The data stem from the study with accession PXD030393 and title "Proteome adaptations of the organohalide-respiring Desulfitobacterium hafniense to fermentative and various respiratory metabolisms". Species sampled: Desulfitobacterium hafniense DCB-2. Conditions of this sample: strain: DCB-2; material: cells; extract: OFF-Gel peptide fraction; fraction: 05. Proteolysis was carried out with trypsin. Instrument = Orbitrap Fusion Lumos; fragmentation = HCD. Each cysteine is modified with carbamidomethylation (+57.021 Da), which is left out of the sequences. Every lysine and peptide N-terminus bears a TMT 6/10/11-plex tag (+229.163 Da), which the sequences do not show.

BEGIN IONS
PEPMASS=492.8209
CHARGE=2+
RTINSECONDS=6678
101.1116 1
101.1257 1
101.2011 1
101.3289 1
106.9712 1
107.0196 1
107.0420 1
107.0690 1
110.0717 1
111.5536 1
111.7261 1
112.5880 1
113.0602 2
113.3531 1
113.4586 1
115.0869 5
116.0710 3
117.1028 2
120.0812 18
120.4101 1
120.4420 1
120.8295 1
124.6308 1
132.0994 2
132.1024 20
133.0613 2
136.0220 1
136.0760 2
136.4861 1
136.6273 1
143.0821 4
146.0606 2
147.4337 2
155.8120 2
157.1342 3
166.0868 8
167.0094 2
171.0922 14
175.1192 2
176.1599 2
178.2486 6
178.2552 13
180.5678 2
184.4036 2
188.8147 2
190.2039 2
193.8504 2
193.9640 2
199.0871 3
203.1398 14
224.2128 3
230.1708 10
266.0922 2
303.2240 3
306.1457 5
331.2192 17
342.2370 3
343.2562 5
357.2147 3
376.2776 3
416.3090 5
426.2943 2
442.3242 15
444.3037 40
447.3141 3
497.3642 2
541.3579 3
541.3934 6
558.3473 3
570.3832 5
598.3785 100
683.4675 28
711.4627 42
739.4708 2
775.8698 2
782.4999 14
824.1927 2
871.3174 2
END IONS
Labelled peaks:
132.10	y1
203.14	y2
331.22	b1
444.30	b2
541.36	b3
598.38	b4
711.46	b5
782.50	b6
426.29	b2-H2O
303.22	a1
416.31	a2
570.38	a4
683.47	a5
115.09	internal-AA-CO
143.08	internal-AA
230.17	whole tag
Putative peptide: TLPGIAAL
Reliability: 0.99
Error: +5.5 ppm
Intensity explained: 62%
Cleavages seen: 7 of 7
From protein: Phosphoglycerate kinase (pgk, B8FXW2)
Location: 385-392
Taxon: Desulfitobacterium hafniense
Measured neutral mass: 983.627 Da
Specificity: one end was not made by the enzyme